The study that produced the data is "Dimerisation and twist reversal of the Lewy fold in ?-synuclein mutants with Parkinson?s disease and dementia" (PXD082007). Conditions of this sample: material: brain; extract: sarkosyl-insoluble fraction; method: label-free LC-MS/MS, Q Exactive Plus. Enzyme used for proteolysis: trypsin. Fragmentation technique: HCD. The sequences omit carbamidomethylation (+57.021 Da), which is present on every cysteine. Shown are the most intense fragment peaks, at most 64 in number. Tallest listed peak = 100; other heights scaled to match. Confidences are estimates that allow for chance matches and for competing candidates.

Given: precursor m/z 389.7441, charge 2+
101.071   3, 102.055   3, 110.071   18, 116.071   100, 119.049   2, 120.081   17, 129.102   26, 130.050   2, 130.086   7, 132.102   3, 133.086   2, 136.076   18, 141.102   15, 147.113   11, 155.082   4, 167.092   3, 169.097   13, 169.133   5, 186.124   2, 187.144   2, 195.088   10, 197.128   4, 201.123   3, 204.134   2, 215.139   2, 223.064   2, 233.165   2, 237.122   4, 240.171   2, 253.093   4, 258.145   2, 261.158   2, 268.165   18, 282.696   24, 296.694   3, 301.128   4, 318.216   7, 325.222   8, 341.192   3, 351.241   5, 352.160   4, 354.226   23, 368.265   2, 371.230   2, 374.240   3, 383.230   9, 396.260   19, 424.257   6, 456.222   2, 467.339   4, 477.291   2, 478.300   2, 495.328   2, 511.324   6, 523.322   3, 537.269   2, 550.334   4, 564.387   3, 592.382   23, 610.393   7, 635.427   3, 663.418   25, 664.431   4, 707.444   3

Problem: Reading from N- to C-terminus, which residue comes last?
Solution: P, proline.

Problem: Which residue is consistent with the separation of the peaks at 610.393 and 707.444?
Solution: Taking the difference yields 97.051, in agreement with proline (P), residue mass 97.053.

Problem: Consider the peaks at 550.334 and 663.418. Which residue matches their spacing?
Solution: The residue mass of leucine or isoleucine (L/I) is 113.084, which matches the gap of 113.084.

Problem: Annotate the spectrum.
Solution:
| m/z | ion |
|---|---|
| 116.07 | y1+ +P |
| 383.23 | y4+ +PGI |
| 511.32 | y5+ +K |
| 610.39 | y6+ +V |
| 707.44 | y7+ +P |
| 354.23 | y7++ |
| 169.10 | b2+ +AP |
| 268.17 | b3+ +V |
| 396.26 | b4+ +K |
| 550.33 | b6+ +PG |
| 663.42 | b7+ +I |
| 141.10 | a2+ |
| 240.17 | a3+ |
| 368.27 | a4+ |
| 635.43 | a7+ |
| 155.08 | int. PG |
| 169.13 | int. PV-CO |
| 197.13 | int. PV |
| 325.22 | int. PVK |
| 592.38 | int. PVKPGI |

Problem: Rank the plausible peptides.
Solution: APVKPGIP 99%

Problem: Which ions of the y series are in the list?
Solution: y1, y4, y5, y6 and y7.

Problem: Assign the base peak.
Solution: The ion at m/z 116.071 is y1+, corresponding to the last residue (P), charge 1+.

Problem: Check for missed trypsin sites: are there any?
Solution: There are none.

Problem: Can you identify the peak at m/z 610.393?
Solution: m/z 610.393 corresponds to y6+, i.e. the last 6 residues (VKPGIP), charge 1+.